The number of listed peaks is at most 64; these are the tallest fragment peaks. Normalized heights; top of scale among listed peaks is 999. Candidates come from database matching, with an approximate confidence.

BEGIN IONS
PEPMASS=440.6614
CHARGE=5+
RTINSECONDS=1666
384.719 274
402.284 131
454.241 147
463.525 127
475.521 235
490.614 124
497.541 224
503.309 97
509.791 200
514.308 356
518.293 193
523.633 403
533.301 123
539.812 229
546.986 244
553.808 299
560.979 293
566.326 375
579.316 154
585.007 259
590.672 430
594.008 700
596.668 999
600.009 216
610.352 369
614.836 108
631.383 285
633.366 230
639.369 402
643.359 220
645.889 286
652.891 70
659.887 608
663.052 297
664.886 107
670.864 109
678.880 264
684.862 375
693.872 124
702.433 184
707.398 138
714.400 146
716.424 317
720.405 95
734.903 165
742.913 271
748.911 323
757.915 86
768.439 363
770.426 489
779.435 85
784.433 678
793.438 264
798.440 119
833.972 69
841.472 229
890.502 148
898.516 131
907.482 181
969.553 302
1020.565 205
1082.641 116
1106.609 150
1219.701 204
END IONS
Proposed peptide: VLAKALRLSGGDHIHAGTVVGK
ID confidence: 0.90
Mods: none; Monoisotopic mass: 2198.2648 Da; Error: +2.7 ppm; Intensity explained: 33%; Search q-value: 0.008; Order not fixed by the main ion series: V1-L2, A5-D12, A16-G17, V19-K22
Assigned peaks: 384.719 -> y8++, 503.309 -> y5, 509.791 -> y10++, 523.633 -> b15+++, 566.326 -> b17+++, 596.668 -> y18+++, 600.009 -> b18+++, 631.383 -> y7, 639.369 -> y19+++, 659.887 -> b13++, 663.052 -> y20+++, 716.424 -> b14++, 768.439 -> y8, 793.438 -> y16-H2O++, 890.502 -> b18-H2O++

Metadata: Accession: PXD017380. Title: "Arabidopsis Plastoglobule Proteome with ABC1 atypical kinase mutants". This one is from Arabidopsis thaliana. For digestion, trypsin was used. Instrument used: Q Exactive.